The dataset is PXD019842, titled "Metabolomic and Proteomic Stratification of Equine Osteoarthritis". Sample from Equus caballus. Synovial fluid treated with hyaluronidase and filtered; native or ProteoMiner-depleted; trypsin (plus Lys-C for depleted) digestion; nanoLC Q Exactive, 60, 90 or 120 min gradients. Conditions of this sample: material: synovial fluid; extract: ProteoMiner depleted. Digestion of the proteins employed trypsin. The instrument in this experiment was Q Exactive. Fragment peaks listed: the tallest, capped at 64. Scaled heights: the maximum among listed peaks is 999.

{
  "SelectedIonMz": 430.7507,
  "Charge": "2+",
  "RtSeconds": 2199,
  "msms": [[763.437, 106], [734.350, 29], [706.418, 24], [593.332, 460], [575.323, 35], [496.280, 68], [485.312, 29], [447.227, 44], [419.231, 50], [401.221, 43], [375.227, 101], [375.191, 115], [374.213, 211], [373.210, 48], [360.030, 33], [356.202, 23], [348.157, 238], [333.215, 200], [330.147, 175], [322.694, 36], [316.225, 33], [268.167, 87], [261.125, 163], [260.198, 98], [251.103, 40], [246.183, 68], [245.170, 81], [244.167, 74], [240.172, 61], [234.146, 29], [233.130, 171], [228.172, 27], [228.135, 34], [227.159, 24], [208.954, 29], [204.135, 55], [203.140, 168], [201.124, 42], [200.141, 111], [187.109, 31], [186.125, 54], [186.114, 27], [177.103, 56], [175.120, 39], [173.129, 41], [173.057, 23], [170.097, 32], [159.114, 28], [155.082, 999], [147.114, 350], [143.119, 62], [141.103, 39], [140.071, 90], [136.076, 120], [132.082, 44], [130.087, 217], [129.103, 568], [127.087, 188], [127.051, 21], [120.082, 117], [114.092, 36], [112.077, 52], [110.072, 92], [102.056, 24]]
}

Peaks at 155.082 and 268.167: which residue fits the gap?
Subtraction gives 113.085, which matches the residue mass of leucine or isoleucine (L/I) (113.084).

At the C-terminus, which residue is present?
It is lysine (K).

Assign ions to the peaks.
* 147.11 = y1
* 246.18 = y2
* 333.22 = y3
* 496.28 = y4
* 593.33 = y5
* 706.42 = y6
* 763.44 = y7
* 155.08 = b2
* 268.17 = b3
* 129.10 = y1-H2O
* 130.09 = y1-NH3
* 228.17 = y2-H2O
* 575.32 = y5-H2O
* 127.09 = a2
* 240.17 = a3
* 159.11 = internal SV-CO
* 187.11 = internal SV
* 233.13 = internal PY-CO
* 251.10 = internal YS
* 261.13 = internal PY
* 330.15 = internal PYS-H2O
* 348.16 = internal PYS
* 447.23 = internal PYSV
* 136.08 = imm Y

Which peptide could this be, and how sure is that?
  PGIPYSVK (prob. 0.99)

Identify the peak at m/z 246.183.
It is y2 at m/z 246.183: the last 2 residues (VK), charge 1+.

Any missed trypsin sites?
Zero missed sites.

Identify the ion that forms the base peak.
Peak m/z 155.082 -> b2: the first 2 residues (PG), charge 1+.

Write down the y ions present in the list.
y1, y2, y3, y4, y5, y6 and y7.